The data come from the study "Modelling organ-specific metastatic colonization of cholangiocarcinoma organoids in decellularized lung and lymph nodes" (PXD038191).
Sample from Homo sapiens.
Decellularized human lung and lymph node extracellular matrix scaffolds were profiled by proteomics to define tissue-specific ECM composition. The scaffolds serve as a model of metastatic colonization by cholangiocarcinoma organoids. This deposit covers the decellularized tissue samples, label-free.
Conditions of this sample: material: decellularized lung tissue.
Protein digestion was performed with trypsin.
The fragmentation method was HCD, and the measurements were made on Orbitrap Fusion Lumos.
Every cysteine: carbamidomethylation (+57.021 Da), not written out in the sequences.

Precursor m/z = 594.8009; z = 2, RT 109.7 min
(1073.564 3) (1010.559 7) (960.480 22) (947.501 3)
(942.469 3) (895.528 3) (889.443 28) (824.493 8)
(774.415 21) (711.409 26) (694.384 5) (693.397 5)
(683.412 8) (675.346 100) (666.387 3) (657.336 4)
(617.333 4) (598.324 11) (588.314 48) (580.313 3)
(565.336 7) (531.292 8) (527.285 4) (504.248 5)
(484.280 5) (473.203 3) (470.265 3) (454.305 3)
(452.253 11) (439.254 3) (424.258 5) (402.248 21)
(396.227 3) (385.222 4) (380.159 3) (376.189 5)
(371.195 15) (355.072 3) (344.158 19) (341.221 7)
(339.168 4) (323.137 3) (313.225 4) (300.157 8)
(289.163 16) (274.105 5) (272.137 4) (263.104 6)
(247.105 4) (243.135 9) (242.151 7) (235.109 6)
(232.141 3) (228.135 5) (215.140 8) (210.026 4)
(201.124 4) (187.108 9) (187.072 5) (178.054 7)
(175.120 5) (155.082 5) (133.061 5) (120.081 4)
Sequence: DFLQLVEPGGGG (90%)
Mods: none
Chemical formula: C53H81N13O18
Theoretical neutral mass: 1187.5823 Da
Precursor mass error: +4.2 ppm
Cleavages seen: 9 of 11
Peptide ends: one end was not made by the enzyme
Order not shown by the fragments: none
Marked peaks: y2 133.06, y4 247.11, y5 344.16, y6 473.20, y11 1073.56, b2 263.10, b3 376.19, b4 504.25, b5 617.33, a2 235.11, imm F 120.08